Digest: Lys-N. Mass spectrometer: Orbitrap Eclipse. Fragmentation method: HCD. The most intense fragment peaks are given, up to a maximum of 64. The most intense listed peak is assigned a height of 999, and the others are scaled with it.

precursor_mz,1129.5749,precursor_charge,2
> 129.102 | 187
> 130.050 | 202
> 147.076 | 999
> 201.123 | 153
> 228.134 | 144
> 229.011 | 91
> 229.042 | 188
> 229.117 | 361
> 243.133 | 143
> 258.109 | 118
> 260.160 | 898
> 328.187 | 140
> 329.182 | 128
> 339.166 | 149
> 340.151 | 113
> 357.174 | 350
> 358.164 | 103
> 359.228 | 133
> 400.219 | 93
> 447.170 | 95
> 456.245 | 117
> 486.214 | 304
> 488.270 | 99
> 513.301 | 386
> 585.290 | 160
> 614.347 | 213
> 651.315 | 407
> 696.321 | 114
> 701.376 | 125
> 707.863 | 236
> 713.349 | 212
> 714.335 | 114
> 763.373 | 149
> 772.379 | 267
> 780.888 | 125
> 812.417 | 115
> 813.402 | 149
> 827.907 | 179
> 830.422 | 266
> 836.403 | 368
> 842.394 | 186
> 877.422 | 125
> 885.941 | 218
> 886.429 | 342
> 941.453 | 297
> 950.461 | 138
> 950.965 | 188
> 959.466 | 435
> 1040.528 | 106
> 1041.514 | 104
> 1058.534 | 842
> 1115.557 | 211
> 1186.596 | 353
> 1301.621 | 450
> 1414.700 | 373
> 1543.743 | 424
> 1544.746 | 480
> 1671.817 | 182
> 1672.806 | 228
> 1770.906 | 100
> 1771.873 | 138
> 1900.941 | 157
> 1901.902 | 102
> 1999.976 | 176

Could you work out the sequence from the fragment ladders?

The precursor ion at m/z 1129.5749 carries charge 2+, so its neutral mass is 2257.135 Da.

Starting from water plus a proton (19.018), the y series reads from the C-terminus:
y1 147.076: +128.058 = Q
y2 260.160: +113.084 = L/I
y3 359.228: +99.068 = V
y4 488.270: +129.042 = E
Delta mass, final y ion to intact peptide (MH+): 1769.87 = unidentified residues

The b ions, taken from the N-terminus, build up from a proton (1.007):
b 329.182: +328.175 = unidentified residues
b 400.219: +71.037 = A
b 513.301: +113.082 = L/I
b 614.347: +101.046 = T
b 701.376: +87.029 = S
b 830.422: +129.046 = E
b 959.466: +129.044 = E
b 1058.534: +99.068 = V
b 1115.557: +57.023 = G
b 1186.596: +71.039 = A
b 1301.621: +115.025 = D
b 1414.700: +113.079 = L/I
b 1543.743: +129.043 = E
b 1671.817: +128.074 = Q

Joining the ladders at b 1671.817 and y 488.270: 99.06 = V

Partial sequence: [gap 328.175]ALTSEEVGADLEQVEVLQ. L is written for L/I.

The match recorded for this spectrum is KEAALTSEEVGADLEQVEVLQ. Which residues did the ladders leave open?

328.175: KEA, 328.175 by calculation
Total: 2257.133 Da calculated, 2257.135 Da from the precursor.

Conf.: 0.99
Assignments:
y1+ 147.08
y2+ 260.16
b10+ 1058.53
b15+ 13C 1544.75
b13+ 1301.62
b9+ 959.47
b15+ 1543.74
b13++ 651.32
b5+ 513.30
b14+ 1414.70
b16++ 836.40
internal EV 229.12
b12+ 1186.60
internal EQV 357.17
b9-H2O+ 941.45
b15++ 772.38
b8+ 830.42
b14++ 707.86
b17++ 885.94
b6+ 614.35
b11+ 1115.56
y1-NH3+ 130.05
b18++ 13C 950.97
b16+ 1671.82
b12-NH3++ 585.29
internal EV-CO 201.12
b8-NH3+ 813.40
b15-H2O++ 763.37
internal EQV-H2O 339.17
internal QV 228.13
y2-NH3+ 243.13
internal VEV 328.19
b18++ 950.46
y3+ 359.23
b3+ 329.18
b17-NH3++ 877.42
b7+ 701.38
internal EQ 258.11
internal QVEV 456.25
b8-H2O+ 812.42
b10-H2O+ 1040.53
b10-NH3+ 1041.51
y4+ 488.27
internal TSEE 447.17
b4+ 400.22